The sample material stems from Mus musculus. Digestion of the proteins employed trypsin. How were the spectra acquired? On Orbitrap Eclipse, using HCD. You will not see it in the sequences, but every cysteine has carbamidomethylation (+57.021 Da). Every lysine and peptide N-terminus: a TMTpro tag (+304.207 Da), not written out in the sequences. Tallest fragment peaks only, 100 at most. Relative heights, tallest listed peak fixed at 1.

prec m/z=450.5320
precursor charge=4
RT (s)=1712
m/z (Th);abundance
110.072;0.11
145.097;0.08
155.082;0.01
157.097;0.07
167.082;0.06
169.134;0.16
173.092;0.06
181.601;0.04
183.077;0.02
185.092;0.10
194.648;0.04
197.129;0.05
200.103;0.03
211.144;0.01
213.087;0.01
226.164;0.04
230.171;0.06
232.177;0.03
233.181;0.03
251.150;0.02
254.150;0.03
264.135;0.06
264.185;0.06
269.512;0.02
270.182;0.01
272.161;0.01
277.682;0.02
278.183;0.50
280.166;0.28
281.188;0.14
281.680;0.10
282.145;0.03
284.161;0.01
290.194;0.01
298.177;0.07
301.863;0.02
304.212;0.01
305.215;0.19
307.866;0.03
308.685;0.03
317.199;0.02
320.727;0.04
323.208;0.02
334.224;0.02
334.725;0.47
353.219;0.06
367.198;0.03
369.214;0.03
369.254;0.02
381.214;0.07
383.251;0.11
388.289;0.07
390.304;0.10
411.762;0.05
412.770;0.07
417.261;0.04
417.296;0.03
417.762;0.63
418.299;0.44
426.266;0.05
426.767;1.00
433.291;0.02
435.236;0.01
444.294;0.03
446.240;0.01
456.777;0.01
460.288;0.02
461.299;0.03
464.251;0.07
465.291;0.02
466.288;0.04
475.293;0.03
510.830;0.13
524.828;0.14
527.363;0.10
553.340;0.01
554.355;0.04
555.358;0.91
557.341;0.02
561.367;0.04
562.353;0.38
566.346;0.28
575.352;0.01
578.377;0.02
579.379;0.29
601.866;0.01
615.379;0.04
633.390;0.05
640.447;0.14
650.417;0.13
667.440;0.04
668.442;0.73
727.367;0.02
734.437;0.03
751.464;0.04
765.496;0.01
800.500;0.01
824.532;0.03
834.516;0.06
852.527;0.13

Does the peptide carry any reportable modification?
No modifications to list.

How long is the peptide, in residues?
Residues: 12.

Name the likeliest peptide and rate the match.
IHLPGSSAPLAK
Confidence: 85%

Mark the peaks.
110.072 imm(H), 226.164 y1^2, 278.183 b2^2, 305.215 tag ion, 334.725 b3^2, 353.219 internal-APLA, 369.214 internal-SAPL, 383.251 b4^2, 390.304 a1, 411.762 b5^2, 418.299 b1, 527.363 a2, 555.358 b2, 640.447 a3, 668.442 b3, 765.496 b4

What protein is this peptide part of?
FK506-binding protein-like (Fkbpl, O35450), residues 173 to 184.